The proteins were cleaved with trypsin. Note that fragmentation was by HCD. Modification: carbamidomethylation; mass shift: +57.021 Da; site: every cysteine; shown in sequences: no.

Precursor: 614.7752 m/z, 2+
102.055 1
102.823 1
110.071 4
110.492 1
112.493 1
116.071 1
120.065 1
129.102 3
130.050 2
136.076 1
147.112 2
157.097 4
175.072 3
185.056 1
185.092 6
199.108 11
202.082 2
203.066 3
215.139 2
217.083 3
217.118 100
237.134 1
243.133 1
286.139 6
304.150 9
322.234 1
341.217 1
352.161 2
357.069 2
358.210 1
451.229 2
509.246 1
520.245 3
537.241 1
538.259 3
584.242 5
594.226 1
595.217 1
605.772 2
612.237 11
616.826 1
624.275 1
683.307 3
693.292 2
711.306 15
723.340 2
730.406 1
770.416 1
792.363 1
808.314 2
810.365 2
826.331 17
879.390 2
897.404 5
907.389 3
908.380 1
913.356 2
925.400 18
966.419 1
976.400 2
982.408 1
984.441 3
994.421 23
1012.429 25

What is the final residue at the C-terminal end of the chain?
T (threonine).

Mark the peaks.
y1-H2O 102.055, immonium H 110.071, y1 120.065, internal SP-CO 157.097, a2 175.072, b2-H2O 185.056, internal SP 185.092, y2-H2O 199.108, b2 203.066, y2 217.118, internal HV 237.134, y3-H2O 286.139, y3 304.150, internal HVD 352.161, internal HVDV 451.229, a6 584.242, b6-H2O 594.226, precursor-H2O²⁺ 605.772, b6 612.237, a7 683.307, b7-H2O 693.292, b7 711.306, b8-H2O 808.314, b8 826.331, a9 897.404, b9-H2O 907.389, b9-NH3 908.380, b9 925.400, a10 984.441, b10-H2O 994.421, b10 1012.429

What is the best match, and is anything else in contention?
DSSGQHVDVSPT (confidence 0.99)